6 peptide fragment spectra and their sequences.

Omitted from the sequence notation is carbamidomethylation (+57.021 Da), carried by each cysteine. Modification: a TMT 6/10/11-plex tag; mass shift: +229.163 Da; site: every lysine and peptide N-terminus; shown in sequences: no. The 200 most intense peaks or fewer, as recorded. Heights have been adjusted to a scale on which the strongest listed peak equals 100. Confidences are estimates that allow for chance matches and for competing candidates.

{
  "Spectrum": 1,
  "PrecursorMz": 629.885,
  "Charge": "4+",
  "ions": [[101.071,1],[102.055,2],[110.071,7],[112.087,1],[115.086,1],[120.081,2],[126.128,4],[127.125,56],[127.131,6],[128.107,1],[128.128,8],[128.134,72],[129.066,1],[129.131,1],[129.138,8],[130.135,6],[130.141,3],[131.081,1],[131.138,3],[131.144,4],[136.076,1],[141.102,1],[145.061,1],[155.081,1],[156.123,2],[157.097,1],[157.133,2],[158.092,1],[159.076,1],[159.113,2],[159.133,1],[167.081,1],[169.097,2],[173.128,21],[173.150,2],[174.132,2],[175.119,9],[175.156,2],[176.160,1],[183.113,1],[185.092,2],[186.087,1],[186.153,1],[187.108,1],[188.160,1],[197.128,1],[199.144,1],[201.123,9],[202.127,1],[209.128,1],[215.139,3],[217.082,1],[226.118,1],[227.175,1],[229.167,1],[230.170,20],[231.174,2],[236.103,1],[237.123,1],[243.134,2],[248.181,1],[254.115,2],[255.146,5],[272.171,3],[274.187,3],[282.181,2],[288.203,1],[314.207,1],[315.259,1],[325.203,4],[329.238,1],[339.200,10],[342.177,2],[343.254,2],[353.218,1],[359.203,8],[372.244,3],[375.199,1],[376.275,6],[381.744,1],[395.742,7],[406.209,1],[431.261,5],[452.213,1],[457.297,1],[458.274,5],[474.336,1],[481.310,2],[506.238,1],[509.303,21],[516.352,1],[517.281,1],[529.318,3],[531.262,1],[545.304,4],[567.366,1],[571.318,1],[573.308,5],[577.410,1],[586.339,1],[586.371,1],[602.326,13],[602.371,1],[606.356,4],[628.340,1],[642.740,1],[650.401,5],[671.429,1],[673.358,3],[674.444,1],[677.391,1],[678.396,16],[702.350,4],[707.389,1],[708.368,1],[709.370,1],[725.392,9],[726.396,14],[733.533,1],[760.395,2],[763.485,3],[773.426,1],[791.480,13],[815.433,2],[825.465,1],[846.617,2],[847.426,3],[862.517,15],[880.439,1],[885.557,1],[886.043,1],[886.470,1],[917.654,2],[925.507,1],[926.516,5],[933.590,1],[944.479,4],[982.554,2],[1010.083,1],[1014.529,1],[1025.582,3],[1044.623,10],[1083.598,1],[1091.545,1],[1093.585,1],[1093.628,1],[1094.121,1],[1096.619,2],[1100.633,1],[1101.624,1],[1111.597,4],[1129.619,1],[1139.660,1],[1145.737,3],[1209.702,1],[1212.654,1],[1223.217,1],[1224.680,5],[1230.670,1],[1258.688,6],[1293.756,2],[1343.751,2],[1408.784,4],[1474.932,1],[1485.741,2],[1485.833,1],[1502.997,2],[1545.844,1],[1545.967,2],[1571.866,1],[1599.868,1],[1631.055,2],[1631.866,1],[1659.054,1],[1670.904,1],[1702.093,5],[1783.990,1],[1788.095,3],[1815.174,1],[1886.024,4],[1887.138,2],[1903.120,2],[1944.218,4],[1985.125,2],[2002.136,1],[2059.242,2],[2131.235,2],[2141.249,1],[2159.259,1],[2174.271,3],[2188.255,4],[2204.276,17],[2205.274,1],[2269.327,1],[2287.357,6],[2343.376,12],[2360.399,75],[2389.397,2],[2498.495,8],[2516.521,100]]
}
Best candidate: LDDEIAQKNNALKK - very likely
Peak assignments: 2516.521 precursor, 128.134 reporter ion, 127.125 reporter ion, 230.170 intact tag, 129.138 reporter ion, 128.128 reporter ion, 130.135 reporter ion, 376.275 y1, 127.131 reporter ion, 573.308 b3, 1702.093 y9, 702.350 b4, 1944.218 y11, 131.144 reporter ion, 126.128 reporter ion, 131.138 reporter ion, 130.141 reporter ion, 2174.271 y13, 1145.737 y6, 1502.997 y7, 846.617 y3, 102.055 imm(E), 917.654 y4, 815.433 b5, 2059.242 y12, 1631.055 y8, 231.174 intact tag iso1, 343.254 b1, 1599.868 b10, 315.259 a1, 1815.174 y10, 886.470 b6, 2141.249 b13, 101.071 imm(Q), 129.131 reporter ion, 733.533 y2, 1014.529 b7, 516.352 y5++, 677.391 b8-H2O++, 1670.904 b11, 1783.990 b12, 1485.833 b9

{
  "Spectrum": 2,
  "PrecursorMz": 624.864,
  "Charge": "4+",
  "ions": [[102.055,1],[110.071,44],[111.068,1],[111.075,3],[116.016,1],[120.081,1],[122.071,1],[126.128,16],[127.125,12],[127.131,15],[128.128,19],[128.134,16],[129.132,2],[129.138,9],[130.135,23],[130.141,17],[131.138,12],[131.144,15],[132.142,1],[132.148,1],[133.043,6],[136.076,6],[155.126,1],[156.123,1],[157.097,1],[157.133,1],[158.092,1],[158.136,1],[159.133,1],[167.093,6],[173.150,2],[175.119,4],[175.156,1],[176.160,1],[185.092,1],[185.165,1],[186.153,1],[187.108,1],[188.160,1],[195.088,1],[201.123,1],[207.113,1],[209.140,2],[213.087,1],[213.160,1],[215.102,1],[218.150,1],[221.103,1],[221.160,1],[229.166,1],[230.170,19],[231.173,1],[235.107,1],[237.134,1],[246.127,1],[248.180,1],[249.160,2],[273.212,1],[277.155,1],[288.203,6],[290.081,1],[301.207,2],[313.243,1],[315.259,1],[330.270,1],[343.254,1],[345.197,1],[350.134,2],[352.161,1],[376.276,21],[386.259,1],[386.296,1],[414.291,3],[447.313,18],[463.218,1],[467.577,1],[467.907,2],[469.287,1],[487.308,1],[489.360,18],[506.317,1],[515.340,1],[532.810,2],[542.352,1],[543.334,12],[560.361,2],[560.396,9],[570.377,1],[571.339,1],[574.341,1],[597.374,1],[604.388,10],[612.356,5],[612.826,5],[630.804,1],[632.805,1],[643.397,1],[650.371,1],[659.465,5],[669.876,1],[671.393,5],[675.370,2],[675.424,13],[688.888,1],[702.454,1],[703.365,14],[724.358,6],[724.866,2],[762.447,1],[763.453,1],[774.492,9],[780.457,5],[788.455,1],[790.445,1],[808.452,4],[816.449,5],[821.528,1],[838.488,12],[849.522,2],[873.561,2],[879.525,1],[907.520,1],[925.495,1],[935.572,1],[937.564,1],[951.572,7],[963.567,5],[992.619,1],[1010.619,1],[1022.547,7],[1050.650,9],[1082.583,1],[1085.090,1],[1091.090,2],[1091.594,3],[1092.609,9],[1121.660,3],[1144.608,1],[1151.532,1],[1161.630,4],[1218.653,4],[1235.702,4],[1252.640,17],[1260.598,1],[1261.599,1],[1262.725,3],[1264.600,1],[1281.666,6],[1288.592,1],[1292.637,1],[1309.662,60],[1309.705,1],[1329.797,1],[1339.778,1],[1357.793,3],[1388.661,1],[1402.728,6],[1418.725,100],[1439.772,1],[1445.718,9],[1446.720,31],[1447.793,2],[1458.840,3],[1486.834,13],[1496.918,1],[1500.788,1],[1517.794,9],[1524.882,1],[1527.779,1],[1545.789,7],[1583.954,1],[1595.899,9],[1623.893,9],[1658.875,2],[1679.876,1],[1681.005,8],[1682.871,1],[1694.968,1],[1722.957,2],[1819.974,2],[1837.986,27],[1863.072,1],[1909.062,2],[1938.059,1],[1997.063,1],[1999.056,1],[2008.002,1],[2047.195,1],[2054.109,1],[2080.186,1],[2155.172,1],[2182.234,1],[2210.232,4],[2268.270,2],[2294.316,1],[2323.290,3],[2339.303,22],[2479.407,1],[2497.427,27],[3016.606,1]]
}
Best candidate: ALECLPSKEHVDVIAK - near certain
Peak assignments: 110.071 imm(H), 1837.986 b12, 130.135 reporter ion, 376.276 y1, 128.128 reporter ion, 230.170 intact tag, 447.313 y2, 130.141 reporter ion, 128.134 reporter ion, 126.128 reporter ion, 127.131 reporter ion, 131.144 reporter ion, 703.365 b4, 1486.834 b9, 543.334 b3, 131.138 reporter ion, 127.125 reporter ion, 1623.893 b10, 560.396 y3, 129.138 reporter ion, 1595.899 a10, 774.492 y5, 1681.005 y11, 133.043 imm(C(cam)), 816.449 b5, 659.465 y4, 671.393 PSKE internal, 808.452 PSKEH internal, 414.291 b2, 1357.793 b8, 1458.840 a9, 111.075 imm(H) iso1, 1121.660 y8-H2O, 873.561 y6, 675.370 a4, 301.207 b1, 129.132 reporter ion, 1819.974 b12-H2O, 1722.957 b11, 231.173 intact tag iso1, 788.455 a5, 1583.954 y10, 102.055 imm(E), 1329.797 a8, 907.520 PSKEHV internal, 1694.968 a11, 273.212 a1, 352.161 HVD internal, 1496.918 y9, 515.340 a3, 542.352 PSK internal, 574.341 SKE internal, 132.142 reporter ion iso1, 386.296 a2, 1010.619 y7, 132.148 reporter ion iso1, 1339.778 b8-H2O

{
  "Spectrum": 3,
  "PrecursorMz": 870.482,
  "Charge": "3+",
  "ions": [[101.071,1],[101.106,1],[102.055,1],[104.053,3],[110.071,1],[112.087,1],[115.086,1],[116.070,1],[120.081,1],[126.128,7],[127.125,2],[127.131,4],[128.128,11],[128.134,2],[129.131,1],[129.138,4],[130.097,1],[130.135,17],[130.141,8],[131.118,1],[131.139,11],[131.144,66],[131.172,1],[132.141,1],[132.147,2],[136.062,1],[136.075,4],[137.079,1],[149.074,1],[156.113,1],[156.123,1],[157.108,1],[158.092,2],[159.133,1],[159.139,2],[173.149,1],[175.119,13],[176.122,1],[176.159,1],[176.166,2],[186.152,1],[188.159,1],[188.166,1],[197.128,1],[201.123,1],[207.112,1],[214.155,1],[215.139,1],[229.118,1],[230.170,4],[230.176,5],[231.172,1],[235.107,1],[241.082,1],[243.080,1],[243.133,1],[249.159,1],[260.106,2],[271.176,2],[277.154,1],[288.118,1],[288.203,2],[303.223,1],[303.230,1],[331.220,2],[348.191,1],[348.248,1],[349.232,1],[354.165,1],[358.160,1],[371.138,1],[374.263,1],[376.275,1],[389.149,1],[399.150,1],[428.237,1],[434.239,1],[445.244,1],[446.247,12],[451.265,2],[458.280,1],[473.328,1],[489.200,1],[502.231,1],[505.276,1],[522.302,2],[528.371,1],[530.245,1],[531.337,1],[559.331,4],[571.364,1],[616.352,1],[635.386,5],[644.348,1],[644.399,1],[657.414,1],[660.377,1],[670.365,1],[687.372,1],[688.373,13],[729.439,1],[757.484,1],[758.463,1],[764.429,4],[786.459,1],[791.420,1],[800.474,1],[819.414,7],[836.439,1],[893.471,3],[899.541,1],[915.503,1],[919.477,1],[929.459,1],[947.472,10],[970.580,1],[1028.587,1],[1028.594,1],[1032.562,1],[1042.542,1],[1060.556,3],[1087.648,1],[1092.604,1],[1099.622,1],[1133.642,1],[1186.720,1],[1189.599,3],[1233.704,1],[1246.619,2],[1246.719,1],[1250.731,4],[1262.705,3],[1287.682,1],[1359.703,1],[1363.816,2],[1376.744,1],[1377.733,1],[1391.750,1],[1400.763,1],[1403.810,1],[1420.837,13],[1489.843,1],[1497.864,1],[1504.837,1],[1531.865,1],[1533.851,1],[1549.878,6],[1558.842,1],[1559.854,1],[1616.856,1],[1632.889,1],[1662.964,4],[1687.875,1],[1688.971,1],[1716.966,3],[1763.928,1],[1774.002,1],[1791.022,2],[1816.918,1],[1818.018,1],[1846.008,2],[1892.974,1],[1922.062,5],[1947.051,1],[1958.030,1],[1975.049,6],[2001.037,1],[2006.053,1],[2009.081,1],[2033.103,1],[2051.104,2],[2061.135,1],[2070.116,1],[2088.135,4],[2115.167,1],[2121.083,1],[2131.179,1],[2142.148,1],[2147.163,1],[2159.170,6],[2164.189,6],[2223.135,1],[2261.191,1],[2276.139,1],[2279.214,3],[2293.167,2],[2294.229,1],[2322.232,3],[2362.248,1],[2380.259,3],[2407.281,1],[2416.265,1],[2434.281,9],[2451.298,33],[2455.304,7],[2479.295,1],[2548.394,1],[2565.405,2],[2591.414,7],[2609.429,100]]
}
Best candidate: TDLEMQIEGLKEELAYLR - near certain
Peak assignments: 2609.429 precursor, 131.144 reporter ion, 130.135 reporter ion, 1420.837 y10, 175.119 y1, 688.373 b4, 446.247 b2, 128.128 reporter ion, 131.139 reporter ion, 947.472 b6, 130.141 reporter ion, 819.414 b5, 126.128 reporter ion, 2164.189 y16, 1975.049 b13, 2159.170 b15, 1549.878 y11, 635.386 y5, 1922.062 y14, 2088.135 b14, 127.131 reporter ion, 129.138 reporter ion, 230.170 intact tag, 136.075 imm(Y), 1250.731 y8, 764.429 y6, 559.331 b3, 1662.964 y12, 1060.556 b7, 2279.214 y17, 1189.599 b8, 2322.232 b16, 893.471 y7, 104.053 imm(M), 1716.966 b11, 2051.104 y15, 127.125 reporter ion, 1791.022 y13, 1846.008 b12, 271.176 y2-NH3, 522.302 y4, 451.265 y3, 1363.816 y9, 331.220 b1, 158.092 y1-NH3, 128.134 reporter ion, 260.106 MQ internal, 288.203 y2, 1246.619 b9, 132.147 reporter ion iso1, 101.071 imm(Q), 660.377 a4, 1947.051 a13, 1774.002 y13-NH3, 919.477 a6, 434.239 y3-NH3, 129.131 reporter ion, 2294.229 a16, 249.159 YL-CO internal, 243.133 LE internal, 102.055 imm(E), 1359.703 b10, 112.087 imm(R-NH3), 1688.971 a11, 791.420 a5, 358.160 DLE internal, 277.154 YL internal, 657.414 EGLK internal, 1531.865 y11-H2O, 2131.179 a15, 531.337 a3, 2142.148 b15-NH3, 176.122 y1 iso1, 157.108 y1-H2O, 2261.191 y17-H2O, 235.107 AY internal, 348.191 LAY internal, 229.118 DL internal, 132.141 reporter ion iso1, 303.223 a1, 201.123 DL-CO internal, 2070.116 b14-H2O, 1403.810 y10-NH3, 1958.030 b13-NH3, 616.352 KEE internal, 1818.018 a12, 2147.163 y16-NH3, 207.112 AY-CO internal, 215.139 LE-CO internal, 389.149 EMQ internal, 231.172 intact tag iso1, 528.371 GLK internal, 929.459 b6-H2O, 371.138 EMQ-H2O internal, 137.079 imm(Y) iso1, 729.439 LKEE internal, 1032.562 a7, 2033.103 y15-H2O, 428.237 b2-H2O, 505.276 y4-NH3, 1233.704 y8-NH3, 489.200 DLEM internal, 670.365 b4-H2O, 1042.542 b7-H2O, 502.231 LEMQ internal

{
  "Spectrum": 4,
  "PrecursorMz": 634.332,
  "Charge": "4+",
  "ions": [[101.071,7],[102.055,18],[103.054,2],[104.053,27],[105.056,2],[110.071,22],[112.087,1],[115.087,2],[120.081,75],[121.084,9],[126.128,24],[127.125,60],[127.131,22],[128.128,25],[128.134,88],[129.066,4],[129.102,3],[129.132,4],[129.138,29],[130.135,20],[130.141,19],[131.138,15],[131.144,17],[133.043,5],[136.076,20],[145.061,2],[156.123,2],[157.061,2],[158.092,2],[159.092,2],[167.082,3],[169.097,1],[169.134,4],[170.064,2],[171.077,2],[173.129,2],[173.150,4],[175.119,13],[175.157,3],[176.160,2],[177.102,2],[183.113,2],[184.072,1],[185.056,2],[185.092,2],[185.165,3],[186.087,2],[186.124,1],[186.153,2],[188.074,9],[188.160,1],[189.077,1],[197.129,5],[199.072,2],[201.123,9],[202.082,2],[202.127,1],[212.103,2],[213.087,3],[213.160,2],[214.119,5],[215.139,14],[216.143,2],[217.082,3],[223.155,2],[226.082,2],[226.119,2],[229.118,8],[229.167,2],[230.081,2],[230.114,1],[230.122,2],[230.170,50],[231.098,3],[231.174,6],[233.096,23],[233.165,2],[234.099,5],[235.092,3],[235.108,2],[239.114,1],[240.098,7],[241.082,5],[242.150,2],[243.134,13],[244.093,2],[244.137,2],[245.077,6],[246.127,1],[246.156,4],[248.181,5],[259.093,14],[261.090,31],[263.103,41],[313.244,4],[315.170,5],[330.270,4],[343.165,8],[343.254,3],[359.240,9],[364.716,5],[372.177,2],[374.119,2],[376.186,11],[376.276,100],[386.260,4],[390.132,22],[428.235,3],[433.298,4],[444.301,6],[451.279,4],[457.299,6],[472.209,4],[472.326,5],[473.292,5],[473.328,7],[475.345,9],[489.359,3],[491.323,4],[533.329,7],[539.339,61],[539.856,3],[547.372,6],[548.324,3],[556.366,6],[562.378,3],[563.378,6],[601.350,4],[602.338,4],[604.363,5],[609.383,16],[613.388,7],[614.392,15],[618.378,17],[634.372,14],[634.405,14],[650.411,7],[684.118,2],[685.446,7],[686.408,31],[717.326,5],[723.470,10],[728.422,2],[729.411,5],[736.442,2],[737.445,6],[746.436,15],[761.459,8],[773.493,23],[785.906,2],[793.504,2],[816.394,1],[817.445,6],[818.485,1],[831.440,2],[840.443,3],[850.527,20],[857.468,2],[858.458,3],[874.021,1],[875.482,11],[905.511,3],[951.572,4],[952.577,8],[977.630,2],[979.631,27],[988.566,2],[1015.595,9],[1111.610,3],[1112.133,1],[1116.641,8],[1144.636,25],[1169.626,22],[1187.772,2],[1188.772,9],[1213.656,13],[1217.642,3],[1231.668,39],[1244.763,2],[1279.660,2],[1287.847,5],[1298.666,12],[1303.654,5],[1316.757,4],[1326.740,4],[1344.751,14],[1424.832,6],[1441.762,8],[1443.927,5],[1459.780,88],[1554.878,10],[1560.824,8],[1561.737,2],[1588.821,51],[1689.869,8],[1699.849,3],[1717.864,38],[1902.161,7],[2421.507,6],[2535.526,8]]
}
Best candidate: AKDQNESLDEEMFYK - near certain
Peak assignments: 376.276 y1, 128.134 reporter ion, 1459.780 b9, 120.081 imm(F), 539.339 y2, 127.125 reporter ion, 1588.821 b10, 230.170 intact tag, 1231.668 b7, 1717.864 b11, 686.408 y3, 261.090 EM internal, 129.138 reporter ion, 104.053 imm(M), 1144.636 b6, 128.128 reporter ion, 126.128 reporter ion, 773.493 b3, 233.096 EM-CO internal, 127.131 reporter ion, 390.132 EEM internal, 136.076 imm(Y), 130.135 reporter ion, 130.141 reporter ion, 102.055 imm(E), 131.144 reporter ion, 131.138 reporter ion, 1344.751 b8, 259.093 EE internal, 1213.656 b7-H2O, 121.084 imm(F) iso1, 1015.595 b5, 201.123 SL internal, 229.118 LD internal, 1116.641 a6, 1441.762 b9-H2O, 1689.869 a11, 1560.824 a10, 101.071 imm(Q), 245.077 DE internal, 231.174 intact tag iso1, 817.445 y4, 241.082 EE-H2O internal, 234.099 EM-CO internal iso1, 473.292 KD internal, 1303.654 y8, 601.350 KDQ internal, 1316.757 a8, 1326.740 b8-H2O, 129.132 reporter ion, 451.279 b4++, 1699.849 b11-H2O, 231.098 EE-CO internal, 217.082 ES internal, 374.119 DEE internal, 173.129 SL-CO internal, 785.906 b10-H2O++, 199.072 ES-H2O internal, 183.113 SL-H2O internal, 105.056 imm(M) iso1, 244.093 DQ internal, 202.127 SL internal iso1

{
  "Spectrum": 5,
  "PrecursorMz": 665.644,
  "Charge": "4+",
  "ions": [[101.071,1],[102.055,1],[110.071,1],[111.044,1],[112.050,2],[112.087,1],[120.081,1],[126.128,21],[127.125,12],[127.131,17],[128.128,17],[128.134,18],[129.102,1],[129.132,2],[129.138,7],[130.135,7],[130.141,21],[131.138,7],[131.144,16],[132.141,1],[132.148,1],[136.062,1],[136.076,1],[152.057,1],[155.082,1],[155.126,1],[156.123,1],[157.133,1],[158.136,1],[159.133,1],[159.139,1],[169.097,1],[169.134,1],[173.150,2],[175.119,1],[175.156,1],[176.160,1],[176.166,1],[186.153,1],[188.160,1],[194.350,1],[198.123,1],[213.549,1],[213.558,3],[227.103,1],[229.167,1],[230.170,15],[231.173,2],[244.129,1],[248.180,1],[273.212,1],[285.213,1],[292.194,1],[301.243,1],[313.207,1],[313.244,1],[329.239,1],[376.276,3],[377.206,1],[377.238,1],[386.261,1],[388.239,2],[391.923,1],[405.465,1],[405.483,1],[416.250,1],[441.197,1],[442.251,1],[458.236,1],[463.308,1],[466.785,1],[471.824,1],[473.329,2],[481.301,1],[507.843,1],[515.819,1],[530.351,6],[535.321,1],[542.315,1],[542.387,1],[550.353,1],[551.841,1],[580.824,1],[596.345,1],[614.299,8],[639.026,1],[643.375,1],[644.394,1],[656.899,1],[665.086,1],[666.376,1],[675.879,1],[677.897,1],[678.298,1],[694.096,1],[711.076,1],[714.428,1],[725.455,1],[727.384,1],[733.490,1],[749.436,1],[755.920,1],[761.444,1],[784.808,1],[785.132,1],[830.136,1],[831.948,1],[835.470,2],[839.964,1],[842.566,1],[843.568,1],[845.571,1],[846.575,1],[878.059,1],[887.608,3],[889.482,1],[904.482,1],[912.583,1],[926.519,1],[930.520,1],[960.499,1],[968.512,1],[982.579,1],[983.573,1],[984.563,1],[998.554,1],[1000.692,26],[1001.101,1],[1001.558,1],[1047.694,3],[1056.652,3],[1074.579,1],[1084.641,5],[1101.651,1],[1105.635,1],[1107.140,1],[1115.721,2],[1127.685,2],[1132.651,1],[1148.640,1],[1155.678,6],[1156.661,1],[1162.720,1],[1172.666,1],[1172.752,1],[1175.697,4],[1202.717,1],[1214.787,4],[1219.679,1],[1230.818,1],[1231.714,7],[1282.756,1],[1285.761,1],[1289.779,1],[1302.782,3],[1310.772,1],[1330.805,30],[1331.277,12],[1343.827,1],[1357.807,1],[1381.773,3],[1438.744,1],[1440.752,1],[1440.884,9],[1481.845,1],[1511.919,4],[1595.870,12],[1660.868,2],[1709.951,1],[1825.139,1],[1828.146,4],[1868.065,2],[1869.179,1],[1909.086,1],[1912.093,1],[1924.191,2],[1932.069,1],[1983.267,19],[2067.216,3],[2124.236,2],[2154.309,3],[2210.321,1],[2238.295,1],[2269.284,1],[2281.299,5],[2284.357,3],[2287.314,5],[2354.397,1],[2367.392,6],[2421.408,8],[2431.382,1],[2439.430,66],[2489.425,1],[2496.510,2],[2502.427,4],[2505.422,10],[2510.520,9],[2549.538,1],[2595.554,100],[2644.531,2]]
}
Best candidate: M(ox)EGDLKAPEVDIKGPK - very likely
Peak assignments: 1000.692 y5, 130.141 reporter ion, 126.128 reporter ion, 128.134 reporter ion, 128.128 reporter ion, 127.131 reporter ion, 131.144 reporter ion, 230.170 intact tag, 127.125 reporter ion, 1595.870 b11-CH4SO, 1440.884 y9, 614.299 b4-CH4SO, 129.138 reporter ion, 130.135 reporter ion, 131.138 reporter ion, 530.351 y3, 1155.678 b7-CH4SO, 1084.641 b6-CH4SO, 1511.919 y10, 1214.787 y7, 376.276 y1, 887.608 y4, 1381.773 b9-CH4SO, 2154.309 y14, 473.329 y2, 231.173 intact tag iso1, 1115.721 y6, 129.132 reporter ion, 1869.179 y11, 678.298 b4, 1219.679 b7, 1148.640 b6, 442.251 b2-CH4SO, 1343.827 y8, 132.148 reporter ion iso1, 727.384 b5-CH4SO, 377.206 b1, 132.141 reporter ion iso1, 102.055 imm(E)

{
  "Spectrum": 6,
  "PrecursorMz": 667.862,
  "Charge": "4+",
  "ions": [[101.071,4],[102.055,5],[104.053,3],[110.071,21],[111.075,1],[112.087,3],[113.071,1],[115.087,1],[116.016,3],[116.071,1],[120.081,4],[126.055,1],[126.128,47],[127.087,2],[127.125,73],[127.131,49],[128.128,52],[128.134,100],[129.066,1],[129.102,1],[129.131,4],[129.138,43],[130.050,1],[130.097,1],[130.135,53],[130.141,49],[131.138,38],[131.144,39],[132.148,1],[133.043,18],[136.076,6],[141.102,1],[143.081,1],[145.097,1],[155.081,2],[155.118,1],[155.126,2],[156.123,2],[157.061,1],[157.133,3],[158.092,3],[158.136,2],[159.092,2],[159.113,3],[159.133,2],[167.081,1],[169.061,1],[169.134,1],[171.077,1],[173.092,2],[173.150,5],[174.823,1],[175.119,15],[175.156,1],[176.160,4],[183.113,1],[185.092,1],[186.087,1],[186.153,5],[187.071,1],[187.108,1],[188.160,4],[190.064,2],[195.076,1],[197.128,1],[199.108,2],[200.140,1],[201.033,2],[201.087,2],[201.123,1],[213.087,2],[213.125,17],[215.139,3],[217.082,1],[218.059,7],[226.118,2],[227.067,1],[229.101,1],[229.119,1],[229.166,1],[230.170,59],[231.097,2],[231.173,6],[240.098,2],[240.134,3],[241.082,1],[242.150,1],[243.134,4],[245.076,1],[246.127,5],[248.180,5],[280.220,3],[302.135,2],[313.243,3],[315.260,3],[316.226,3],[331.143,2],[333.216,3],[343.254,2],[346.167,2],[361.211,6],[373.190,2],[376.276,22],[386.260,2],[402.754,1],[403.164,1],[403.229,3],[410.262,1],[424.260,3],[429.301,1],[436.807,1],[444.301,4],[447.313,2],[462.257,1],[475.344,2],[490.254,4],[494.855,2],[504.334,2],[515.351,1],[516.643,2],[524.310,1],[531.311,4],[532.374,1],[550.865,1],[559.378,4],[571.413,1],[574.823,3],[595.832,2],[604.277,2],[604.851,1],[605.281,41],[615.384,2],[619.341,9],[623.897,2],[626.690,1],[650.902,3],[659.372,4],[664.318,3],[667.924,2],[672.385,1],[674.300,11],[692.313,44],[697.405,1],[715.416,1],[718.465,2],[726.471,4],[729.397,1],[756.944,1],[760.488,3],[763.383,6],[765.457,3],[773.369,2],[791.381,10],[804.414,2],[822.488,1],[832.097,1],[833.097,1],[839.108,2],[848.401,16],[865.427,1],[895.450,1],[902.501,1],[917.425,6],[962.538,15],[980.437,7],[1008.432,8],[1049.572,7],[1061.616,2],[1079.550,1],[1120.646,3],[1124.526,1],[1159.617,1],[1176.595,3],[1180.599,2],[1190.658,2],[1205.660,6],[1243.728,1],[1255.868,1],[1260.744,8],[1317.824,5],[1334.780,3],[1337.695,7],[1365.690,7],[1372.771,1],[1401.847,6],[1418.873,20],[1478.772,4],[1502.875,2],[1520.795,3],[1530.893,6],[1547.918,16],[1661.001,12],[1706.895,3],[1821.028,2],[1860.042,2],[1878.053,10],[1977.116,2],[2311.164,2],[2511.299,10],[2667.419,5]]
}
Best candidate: MEDSVGCLETAEEVKRK - near certain
Peak assignments: 128.134 reporter ion, 127.125 reporter ion, 230.170 intact tag, 130.135 reporter ion, 128.128 reporter ion, 130.141 reporter ion, 127.131 reporter ion, 126.128 reporter ion, 692.313 b4, 129.138 reporter ion, 605.281 b3, 131.144 reporter ion, 131.138 reporter ion, 376.276 y1, 1418.873 y8, 133.043 imm(C(cam)), 848.401 b6, 1547.918 y9, 1661.001 y10, 674.300 b4-H2O, 791.381 b5, 1878.053 y12, 1008.432 b7, 980.437 a7, 218.059 GC internal, 361.211 b1, 231.173 intact tag iso1, 1530.893 y9-NH3, 763.383 a5, 1401.847 y8-NH3, 102.055 imm(E), 1317.824 y7, 490.254 b2, 559.378 y5++, 129.131 reporter ion, 243.134 LE internal, 664.318 a4, 765.457 y9-H2O++, 104.053 imm(M), 215.139 LE-CO internal, 333.216 a1, 650.902 y7-NH3++, 112.087 imm(R-NH3), 159.113 SV-CO internal, 494.855 y4++, 173.092 TA internal, 1860.042 y12-H2O, 1821.028 y11, 201.087 AE internal, 615.384 y6-NH3++, 773.369 b5-H2O, 1977.116 y13, 331.143 GCL internal, 155.081 TA-H2O internal, 190.064 GC-CO internal, 302.135 DSV internal, 516.643 y9+++, 231.097 ET internal, 213.087 ET-H2O internal, 623.897 y6++, 822.488 y10-NH3++, 145.097 TA-CO internal, 515.351 y2-NH3, 626.690 y12+++, 532.374 y2, 550.865 y5-NH3++, 436.807 y3-NH3++, 462.257 a2, 245.076 ED internal, 715.416 EEVK internal, 132.148 reporter ion iso1, 403.164 CLE internal, 201.123 EV-CO internal, 229.119 EV internal, 227.067 ED-H2O internal, 902.501 y11-NH3++, 187.108 SV internal, 217.082 ED-CO internal

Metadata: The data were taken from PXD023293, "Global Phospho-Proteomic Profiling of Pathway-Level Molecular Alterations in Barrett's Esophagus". Sample organism: Homo sapiens. Pilot study mapping proteome and phosphoproteome changes in Barrett's esophagus lesions versus paired adjacent normal squamous tissue and biopsies from non-Barrett's patients. Two cohorts of ten biopsies each (discovery, deeply fractionated; validation, shallow) were TMT-multiplexed, with phosphopeptide enrichment. Proteins were proteolysed with trypsin. What were the spectra measured on? Q Exactive HF-X. Fragment peaks have been charge-reduced to 1+ wherever their charge could be determined.